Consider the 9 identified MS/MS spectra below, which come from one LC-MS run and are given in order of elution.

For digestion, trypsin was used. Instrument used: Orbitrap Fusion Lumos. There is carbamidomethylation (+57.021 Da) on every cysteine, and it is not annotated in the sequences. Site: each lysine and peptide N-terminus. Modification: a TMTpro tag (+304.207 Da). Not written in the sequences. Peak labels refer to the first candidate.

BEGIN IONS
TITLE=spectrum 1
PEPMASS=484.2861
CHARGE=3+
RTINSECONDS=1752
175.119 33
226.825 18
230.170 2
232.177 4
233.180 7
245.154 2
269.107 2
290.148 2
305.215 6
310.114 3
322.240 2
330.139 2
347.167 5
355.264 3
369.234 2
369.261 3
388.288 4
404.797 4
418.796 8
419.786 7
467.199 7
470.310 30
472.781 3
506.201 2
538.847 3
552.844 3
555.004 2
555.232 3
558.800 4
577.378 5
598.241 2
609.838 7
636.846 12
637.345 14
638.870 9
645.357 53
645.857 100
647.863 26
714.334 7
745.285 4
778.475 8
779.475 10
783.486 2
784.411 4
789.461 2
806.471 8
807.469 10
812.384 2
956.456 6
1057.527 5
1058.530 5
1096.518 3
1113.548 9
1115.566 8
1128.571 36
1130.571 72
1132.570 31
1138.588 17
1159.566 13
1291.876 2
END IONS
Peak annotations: 175.119 y_1 +R; 290.148 y_2 +D; 347.167 y_3 +G; 714.334 y_6 +VMH; 369.261 b_1++ +K; 418.796 b_2++ +V; 552.844 b_4++ +MH; 638.870 b_6++ +GD; 330.139 y_3-NH3; 467.199 y_4-NH3; 598.241 y_5-NH3; 305.215 cleaved tag
Call: KVMHGDR
Certainty: probable, 90%
Monoisotopic mass: 1449.8371 Da
Mass error: -0.5 ppm
Bonds covered: 5 of 6
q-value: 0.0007
Precursor neutral mass: 1449.836 Da
Residues whose order the peaks leave open: M3-H4

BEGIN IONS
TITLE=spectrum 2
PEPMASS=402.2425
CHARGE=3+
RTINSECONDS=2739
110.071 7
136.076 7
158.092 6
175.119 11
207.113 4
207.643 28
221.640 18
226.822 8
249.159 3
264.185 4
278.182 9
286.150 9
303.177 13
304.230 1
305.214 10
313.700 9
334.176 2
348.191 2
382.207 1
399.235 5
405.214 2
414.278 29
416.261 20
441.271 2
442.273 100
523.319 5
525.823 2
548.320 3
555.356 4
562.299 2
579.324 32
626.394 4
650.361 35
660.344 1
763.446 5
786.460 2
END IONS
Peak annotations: 175.119 y_1 +R; 303.177 y_3 +GA; 416.261 y_4 +L; 579.324 y_5 +Y; 650.361 y_6 +A; 763.446 y_7 +I; 442.273 b_1 +H; 221.640 b_1++; 555.356 b_2 +I; 278.182 b_2++; 626.394 b_3 +A; 313.700 b_3++; 158.092 y_1-NH3; 286.150 y_3-NH3; 399.235 y_4-NH3; 562.299 y_5-NH3; 414.278 a_1; 334.176 int. YLG; 348.191 int. IAY; 405.214 int. AYLG; 110.071 imm H; 136.076 imm Y; 305.214 cleaved tag
Call: HIAYLGAR
Certainty: secure, 99%
Monoisotopic mass: 1203.7049 Da
Mass error: +0.7 ppm
Bonds covered: 6 of 7
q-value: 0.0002
Precursor neutral mass: 1203.706 Da
Residues whose order the peaks leave open: G6-A7

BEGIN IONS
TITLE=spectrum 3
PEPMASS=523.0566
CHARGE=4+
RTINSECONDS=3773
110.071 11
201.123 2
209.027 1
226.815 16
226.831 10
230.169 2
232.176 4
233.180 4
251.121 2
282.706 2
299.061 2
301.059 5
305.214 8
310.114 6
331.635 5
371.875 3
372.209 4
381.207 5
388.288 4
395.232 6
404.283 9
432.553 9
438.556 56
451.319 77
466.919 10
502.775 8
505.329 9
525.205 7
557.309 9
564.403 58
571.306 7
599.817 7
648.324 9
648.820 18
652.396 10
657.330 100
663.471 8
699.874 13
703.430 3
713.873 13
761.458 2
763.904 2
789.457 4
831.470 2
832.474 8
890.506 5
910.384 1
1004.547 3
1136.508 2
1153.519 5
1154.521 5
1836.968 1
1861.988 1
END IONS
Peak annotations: 451.319 y_1 +K; 564.403 y_2 +I; 282.706 y_2++; 663.471 y_3 +V; 404.283 b_1 +V; 505.329 b_2 +T; 652.396 b_3 +F; 789.457 b_4 +H; 395.232 b_4++; 890.506 b_5 +T; 1004.547 b_6 +N; 502.775 b_6++; 571.306 b_7++ +H; 381.207 b_7+++; 599.817 b_8++ +G; 657.330 b_9++ +D; 438.556 b_9+++; 713.873 b_10++ +I; 648.324 b_9-H2O++; 648.820 b_9-NH3++; 761.458 a_4; 310.114 int. HGD; 110.071 imm H; 305.214 cleaved tag
Call: VTFHTNHGDIVIK
Certainty: secure, 99%
Monoisotopic mass: 2088.1977 Da
Mass error: -0.2 ppm
Bonds covered: 12 of 12
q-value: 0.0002
Precursor neutral mass: 2088.197 Da
Residues whose order the peaks leave open: none

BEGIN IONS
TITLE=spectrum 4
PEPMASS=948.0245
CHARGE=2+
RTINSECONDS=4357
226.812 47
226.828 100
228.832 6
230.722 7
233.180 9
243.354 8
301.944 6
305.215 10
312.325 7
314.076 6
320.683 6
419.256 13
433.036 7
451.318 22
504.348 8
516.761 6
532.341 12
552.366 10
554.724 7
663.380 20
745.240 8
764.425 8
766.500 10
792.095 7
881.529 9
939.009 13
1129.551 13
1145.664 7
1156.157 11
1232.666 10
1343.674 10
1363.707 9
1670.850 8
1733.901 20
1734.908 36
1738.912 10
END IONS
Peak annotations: 451.318 y_1 +K; 552.366 y_2 +T; 766.500 y_4 +TL; 881.529 y_5 +D; 1232.666 y_8 +TSY; 1363.707 y_9 +M; 419.256 b_1 +N; 532.341 b_2 +L; 663.380 b_3 +M; 764.425 b_4 +T; 1129.551 b_7 +SYD; 1343.674 b_9 +TL; 504.348 a_2; 939.009 parent-H2O++; 305.215 cleaved tag
Call: NLMTSYDTLTK
Certainty: secure, 99%
Monoisotopic mass: 1894.0367 Da
Mass error: -1.2 ppm
Bonds covered: 8 of 10
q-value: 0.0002
Precursor neutral mass: 1894.034 Da
Residues whose order the peaks leave open: S5-Y6, T8-L9

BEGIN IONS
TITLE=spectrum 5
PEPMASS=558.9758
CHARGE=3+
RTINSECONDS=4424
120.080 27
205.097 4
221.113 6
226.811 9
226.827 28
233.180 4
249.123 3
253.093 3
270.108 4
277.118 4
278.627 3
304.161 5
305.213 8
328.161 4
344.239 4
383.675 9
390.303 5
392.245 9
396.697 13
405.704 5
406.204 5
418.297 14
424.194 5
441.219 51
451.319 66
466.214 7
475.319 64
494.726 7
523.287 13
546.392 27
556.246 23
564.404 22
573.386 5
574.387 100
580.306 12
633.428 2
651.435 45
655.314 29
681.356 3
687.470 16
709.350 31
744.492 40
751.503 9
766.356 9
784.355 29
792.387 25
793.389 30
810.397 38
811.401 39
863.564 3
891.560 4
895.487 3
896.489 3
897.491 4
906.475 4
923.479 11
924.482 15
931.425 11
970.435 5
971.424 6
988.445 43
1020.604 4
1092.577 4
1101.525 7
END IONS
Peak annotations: 304.161 y_2 +ER; 441.219 y_3 +H; 221.113 y_3++; 556.246 y_4 +D; 278.627 y_4++; 655.314 y_5 +V; 328.161 y_5++; 784.355 y_6 +E; 931.425 y_7 +F; 466.214 y_7++; 988.445 y_8 +G; 494.726 y_8++; 1101.525 y_9 +L; 418.297 b_1 +L; 475.319 b_2 +G; 574.387 b_3 +V; 687.470 b_4 +L; 744.492 b_5 +G; 891.560 b_6 +F; 1020.604 b_7 +E; 424.194 y_3-NH3; 383.675 y_6-H2O++; 970.435 y_8-H2O; 971.424 y_8-NH3; 390.303 a_1; 546.392 a_3; 863.564 a_6; 205.097 int. GF; 249.123 int. FE-CO; 253.093 int. DH; 277.118 int. FE; 120.080 imm F; 305.213 cleaved tag
Call: LGVLGFEVDHER
Certainty: secure, 99%
Monoisotopic mass: 1673.9062 Da
Mass error: -0.4 ppm
Bonds covered: 10 of 11
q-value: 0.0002
Precursor neutral mass: 1673.906 Da
Residues whose order the peaks leave open: E11-R12

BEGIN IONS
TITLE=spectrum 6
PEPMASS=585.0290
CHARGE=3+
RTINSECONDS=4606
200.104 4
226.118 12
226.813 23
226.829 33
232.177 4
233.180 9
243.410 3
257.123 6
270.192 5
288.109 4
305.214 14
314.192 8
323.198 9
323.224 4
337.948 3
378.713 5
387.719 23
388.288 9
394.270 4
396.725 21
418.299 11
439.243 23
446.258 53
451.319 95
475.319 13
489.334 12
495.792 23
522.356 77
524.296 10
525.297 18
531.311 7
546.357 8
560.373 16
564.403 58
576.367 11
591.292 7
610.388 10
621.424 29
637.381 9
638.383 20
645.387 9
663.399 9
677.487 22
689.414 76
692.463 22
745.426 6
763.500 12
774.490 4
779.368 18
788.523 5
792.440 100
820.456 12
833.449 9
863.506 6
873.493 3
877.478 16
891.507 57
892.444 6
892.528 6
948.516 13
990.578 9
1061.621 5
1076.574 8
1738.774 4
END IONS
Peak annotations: 451.319 y_1 +K; 522.356 y_2 +A; 621.424 y_3 +V; 692.463 y_4 +A; 763.500 y_5 +A; 475.319 b_2 +GL; 576.367 b_3 +T; 663.399 b_4 +S; 792.440 b_5 +E; 891.507 b_6 +V; 990.578 b_7 +V; 1061.621 b_8 +A; 645.387 b_4-H2O; 873.493 b_6-H2O; 305.214 cleaved tag
Call: GLTSEVVAAVAK
Certainty: secure, 99%
Monoisotopic mass: 1752.0642 Da
Mass error: +0.5 ppm
Bonds covered: 10 of 11
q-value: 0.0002
Precursor neutral mass: 1752.065 Da
Residues whose order the peaks leave open: G1-L2

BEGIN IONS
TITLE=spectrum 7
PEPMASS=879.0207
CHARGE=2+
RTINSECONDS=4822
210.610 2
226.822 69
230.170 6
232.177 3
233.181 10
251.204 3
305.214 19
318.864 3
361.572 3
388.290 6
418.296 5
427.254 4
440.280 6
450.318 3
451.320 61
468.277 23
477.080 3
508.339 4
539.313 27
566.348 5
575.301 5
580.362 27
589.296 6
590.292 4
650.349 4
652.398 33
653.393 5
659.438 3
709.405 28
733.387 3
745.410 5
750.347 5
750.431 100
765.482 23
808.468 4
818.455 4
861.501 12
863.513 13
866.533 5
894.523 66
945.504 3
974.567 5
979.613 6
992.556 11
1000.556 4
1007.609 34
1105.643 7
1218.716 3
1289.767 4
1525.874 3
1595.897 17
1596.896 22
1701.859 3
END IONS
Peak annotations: 451.320 y_1 +K; 566.348 y_2 +D; 750.431 y_4 +PS; 863.513 y_5 +I; 992.556 y_6 +E; 1105.643 y_7 +L; 1218.716 y_8 +L; 1289.767 y_9 +A; 468.277 b_1 +Y; 539.313 b_2 +A; 652.398 b_3 +L; 765.482 b_4 +L; 894.523 b_5 +E; 1007.609 b_6 +I; 440.280 a_1; 866.533 a_5; 979.613 a_6; 427.254 int. ALLE; 305.214 cleaved tag
Call: YALLEIPSDK
Certainty: secure, 99%
Monoisotopic mass: 1756.0268 Da
Mass error: +0.0 ppm
Bonds covered: 8 of 9
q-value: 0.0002
Precursor neutral mass: 1756.027 Da
Residues whose order the peaks leave open: P7-S8

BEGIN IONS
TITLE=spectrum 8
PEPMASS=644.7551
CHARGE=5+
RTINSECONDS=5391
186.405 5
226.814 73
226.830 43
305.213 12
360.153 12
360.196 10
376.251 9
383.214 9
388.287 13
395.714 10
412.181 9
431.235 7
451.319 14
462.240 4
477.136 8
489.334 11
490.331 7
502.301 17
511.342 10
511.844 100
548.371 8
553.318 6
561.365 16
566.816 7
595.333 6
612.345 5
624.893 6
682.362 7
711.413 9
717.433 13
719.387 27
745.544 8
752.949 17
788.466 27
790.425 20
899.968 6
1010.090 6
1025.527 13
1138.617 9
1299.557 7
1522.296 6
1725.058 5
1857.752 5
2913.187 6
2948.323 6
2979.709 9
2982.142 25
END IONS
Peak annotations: 383.214 y_3 +AHR; 553.318 y_5 +GL; 682.362 y_6 +E; 1025.527 y_9 +ETL; 1138.617 y_10 +L; 899.968 y_16++; 376.251 b_1 +A; 489.334 b_2 +I; 719.387 b_4 +DD; 790.425 b_5 +A; 711.413 b_9++; 305.213 cleaved tag
Call: AIDDAAAGKPFDTSLLETLEGLAHR
Certainty: probable, 90%
Monoisotopic mass: 3218.7432 Da
Mass error: -1.3 ppm
Bonds covered: 10 of 24
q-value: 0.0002
Precursor neutral mass: 3218.739 Da
Residues whose order the peaks leave open: A6-K9, P10-L15, E17-L19, G21-L22, A23-R25

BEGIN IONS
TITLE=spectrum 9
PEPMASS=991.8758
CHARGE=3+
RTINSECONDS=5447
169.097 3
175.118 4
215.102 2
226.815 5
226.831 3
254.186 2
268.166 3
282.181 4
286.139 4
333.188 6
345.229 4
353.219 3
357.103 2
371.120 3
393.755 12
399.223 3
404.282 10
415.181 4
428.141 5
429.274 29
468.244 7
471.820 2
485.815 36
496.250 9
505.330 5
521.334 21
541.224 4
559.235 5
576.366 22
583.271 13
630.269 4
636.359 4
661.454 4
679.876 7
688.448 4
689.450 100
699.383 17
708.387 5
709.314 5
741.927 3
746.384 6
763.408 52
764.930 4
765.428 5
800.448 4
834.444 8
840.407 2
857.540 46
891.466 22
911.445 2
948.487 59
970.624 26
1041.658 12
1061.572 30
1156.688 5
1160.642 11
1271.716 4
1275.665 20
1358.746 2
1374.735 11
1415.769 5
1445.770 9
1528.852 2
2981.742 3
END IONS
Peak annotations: 175.118 y_1 +R; 333.188 y_3 +SA; 496.250 y_4 +Y; 763.408 y_7 +PGI; 834.444 y_8 +A; 891.466 y_9 +G; 948.487 y_10 +G; 1061.572 y_11 +L; 1160.642 y_12 +V; 1275.665 y_13 +D; 1374.735 y_14 +V; 1445.770 y_15 +A; 404.282 b_1 +V; 505.330 b_2 +T; 576.366 b_3 +A; 689.450 b_4 +L; 857.540 b_6 +PA; 970.624 b_7 +I; 1041.658 b_8 +A; 1156.688 b_9 +D; 1271.716 b_10 +D; 1358.746 b_11 +S; 1415.769 b_12 +G; 1528.852 b_13 +L; 746.384 y_7-NH3; 661.454 a_4; 169.097 int. PA; 215.102 int. VD; 268.166 int. PGI; 282.181 int. ALP; 286.139 int. AVD; 353.219 int. ALPA; 399.223 int. LAVD; 415.181 int. IADD; 468.244 int. PAIAD; 583.271 int. PAIADD
Call: VTALPAIADDSGLAVDVLGGAPGIYSAR
Certainty: secure, 99%
Monoisotopic mass: 2972.6143 Da
Mass error: -2.9 ppm
Bonds covered: 23 of 27
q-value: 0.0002
Precursor neutral mass: 2972.606 Da
Residues whose order the peaks leave open: P5-A6, P22-I24, S26-A27